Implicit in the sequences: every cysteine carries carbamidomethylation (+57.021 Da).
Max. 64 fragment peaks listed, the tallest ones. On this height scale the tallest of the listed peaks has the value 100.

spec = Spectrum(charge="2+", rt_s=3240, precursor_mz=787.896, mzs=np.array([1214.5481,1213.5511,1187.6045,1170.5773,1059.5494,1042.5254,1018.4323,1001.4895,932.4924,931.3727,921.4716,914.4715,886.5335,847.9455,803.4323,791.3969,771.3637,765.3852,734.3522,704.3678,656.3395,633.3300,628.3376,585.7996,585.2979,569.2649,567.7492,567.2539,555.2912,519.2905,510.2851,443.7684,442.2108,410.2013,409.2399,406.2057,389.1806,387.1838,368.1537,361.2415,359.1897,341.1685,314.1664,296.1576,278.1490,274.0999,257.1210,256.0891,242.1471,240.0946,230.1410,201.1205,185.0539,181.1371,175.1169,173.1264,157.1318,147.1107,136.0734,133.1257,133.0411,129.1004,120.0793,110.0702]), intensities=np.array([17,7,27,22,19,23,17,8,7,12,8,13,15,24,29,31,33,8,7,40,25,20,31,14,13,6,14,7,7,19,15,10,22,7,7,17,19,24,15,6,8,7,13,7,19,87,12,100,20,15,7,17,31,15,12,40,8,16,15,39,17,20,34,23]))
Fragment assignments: {"y1": 147.1107, "y2": 278.1490, "y3": 406.2057, "y4": 519.2905, "y5": 633.3300, "y6": 704.3678, "y7": 803.4323, "y9": 1059.5494, "y10": 1187.6045, "b3": 274.0999, "b4": 387.1838, "y1-H2O": 129.1004, "y3-NH3": 389.1806, "y8-NH3": 914.4715, "y9-NH3": 1042.5254, "y10-NH3": 1170.5773, "y10-NH3^2": 585.7996, "b2-H2O": 185.0539, "b3-H2O": 256.0891, "a4": 359.1897, "IQ internal": 242.1471, "QQ internal": 257.1210}
First choice: DSAIQQQVANLQMK with an M+1 precursor (0.90)
PTMs: none; Explained intensity: 48%; Bond coverage: 10 of 13; Protein's organism: Homo sapiens; Precursor neutral mass: 1573.777 Da (M+1 peak); Order not shown by the fragments: D1-A3

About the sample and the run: Sample organism: Homo sapiens. Sample conditions: strain: HCA2-hTert; material: primary fibroblasts; genotype: wild type; treatment: heavy SILAC labeling (13C6 Arg, 13C6 Lys); time: 4 days of labeling; medium: SILAC MEM with 15% dialyzed FBS; setting: confluent quiescent culture; fraction: 5. Proteolysis: trypsin. How were the ions fragmented? By HCD.